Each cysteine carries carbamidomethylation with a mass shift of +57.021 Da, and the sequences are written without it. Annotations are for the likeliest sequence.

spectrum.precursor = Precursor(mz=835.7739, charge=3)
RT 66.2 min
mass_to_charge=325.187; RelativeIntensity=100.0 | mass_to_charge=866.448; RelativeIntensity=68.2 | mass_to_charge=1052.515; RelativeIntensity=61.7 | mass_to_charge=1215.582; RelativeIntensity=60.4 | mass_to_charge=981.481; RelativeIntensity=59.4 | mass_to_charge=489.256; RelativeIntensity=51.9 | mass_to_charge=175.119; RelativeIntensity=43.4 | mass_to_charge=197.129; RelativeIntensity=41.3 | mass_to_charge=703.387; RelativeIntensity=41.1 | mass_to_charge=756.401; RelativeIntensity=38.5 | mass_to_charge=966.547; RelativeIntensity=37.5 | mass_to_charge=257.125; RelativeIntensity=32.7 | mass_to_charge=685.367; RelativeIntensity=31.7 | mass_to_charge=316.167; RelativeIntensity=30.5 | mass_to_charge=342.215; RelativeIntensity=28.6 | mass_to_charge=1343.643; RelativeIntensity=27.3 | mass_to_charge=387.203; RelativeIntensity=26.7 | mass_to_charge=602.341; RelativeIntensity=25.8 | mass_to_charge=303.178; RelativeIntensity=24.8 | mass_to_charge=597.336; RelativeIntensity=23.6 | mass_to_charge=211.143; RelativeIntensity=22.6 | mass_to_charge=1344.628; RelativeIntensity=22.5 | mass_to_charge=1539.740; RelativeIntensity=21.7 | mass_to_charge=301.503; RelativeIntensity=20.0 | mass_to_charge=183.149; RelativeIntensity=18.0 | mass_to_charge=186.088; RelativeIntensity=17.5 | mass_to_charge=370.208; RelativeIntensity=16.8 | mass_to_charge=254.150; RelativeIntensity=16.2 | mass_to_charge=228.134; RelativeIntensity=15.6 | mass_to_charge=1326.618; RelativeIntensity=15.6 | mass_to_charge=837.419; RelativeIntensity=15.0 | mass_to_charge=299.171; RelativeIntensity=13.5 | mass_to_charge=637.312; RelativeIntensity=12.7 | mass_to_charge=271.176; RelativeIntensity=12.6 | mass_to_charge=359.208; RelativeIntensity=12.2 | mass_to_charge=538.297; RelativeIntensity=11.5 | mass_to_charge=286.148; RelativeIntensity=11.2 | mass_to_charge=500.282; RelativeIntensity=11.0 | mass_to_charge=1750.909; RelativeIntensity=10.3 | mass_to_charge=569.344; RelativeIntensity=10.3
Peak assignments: 175.119 = y_1, 183.149 = internal PL-CO, 186.088 = internal GGA, 197.129 = internal PV, 211.143 = internal PL, 228.134 = b_3, 257.125 = internal GGAA, 271.176 = a_4, 286.148 = y_2-NH3, 299.171 = b_4, 303.178 = y_2, 316.167 = internal PAF, 325.187 = internal PVQ, 342.215 = a_5, 370.208 = b_5, 387.203 = internal APAF, 489.256 = y_3, 538.297 = b_7, 597.336 = internal PAFAPL, 602.341 = y_4, 685.367 = b_8, 703.387 = y_5, 756.401 = b_9, 866.448 = y_6, 966.547 = b_11, 981.481 = y_7, 1052.515 = y_8, 1215.582 = y_9, 1326.618 = y_10-NH3, 1343.643 = y_10, 1539.740 = y_12
Peptide call: LGGAAPAFAPLPVQYADYTLWQR
ID confidence: 99%
Mods: none
Theoretical neutral mass: 2504.2852 Da
Precursor error: +5.8 ppm
Backbone bonds with an ion: 17 of 22
Measured neutral mass: 2504.300 Da
Order taken from the database: L1-G3, P6-A7, P10-L11, P12-V13

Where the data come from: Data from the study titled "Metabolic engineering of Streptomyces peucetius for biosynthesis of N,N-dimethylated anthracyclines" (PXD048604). Origin (species): Streptomyces peucetius subsp. caesius. Enzymatic digestion was performed using trypsin. The spectra come from Q Exactive HF, and fragmentation was by HCD.